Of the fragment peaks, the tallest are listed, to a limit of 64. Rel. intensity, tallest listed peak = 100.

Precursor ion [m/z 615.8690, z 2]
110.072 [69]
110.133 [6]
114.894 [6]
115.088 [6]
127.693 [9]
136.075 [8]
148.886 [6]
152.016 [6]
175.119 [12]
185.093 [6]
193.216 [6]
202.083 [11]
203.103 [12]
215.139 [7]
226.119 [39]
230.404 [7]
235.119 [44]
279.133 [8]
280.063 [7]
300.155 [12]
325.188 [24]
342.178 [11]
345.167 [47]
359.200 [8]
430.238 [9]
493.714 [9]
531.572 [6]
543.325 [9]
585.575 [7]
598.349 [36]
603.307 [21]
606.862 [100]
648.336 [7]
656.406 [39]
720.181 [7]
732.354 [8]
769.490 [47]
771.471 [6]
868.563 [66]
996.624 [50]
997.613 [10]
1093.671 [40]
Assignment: HPQVIILAPSR, very high
Modified residues: none
Calculated mass: 1229.7244 Da
Mass error: -0.8 ppm
Bonds covered: 9 of 10
Measured neutral mass: 1229.723 Da
Order not shown by the fragments: P9-S10
Explained peaks: precursor-H2O²⁺ at 606.862, immonium H at 110.072, y8 at 868.563, y9 at 996.624, b3-H2O at 345.167, y7 at 769.490, b2 at 235.119, y10 at 1093.671, y6 at 656.406, internal PQ at 226.119, internal PQV at 325.188, y1 at 175.119, y3-NH3 at 342.178, y4 at 430.238, y5 at 543.325, y3 at 359.200, internal PS at 185.093

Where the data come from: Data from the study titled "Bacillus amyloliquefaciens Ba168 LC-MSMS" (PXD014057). The sample was sourced from Bacillus amyloliquefaciens. For digestion, trypsin was used. What were the spectra measured on? Q Exactive.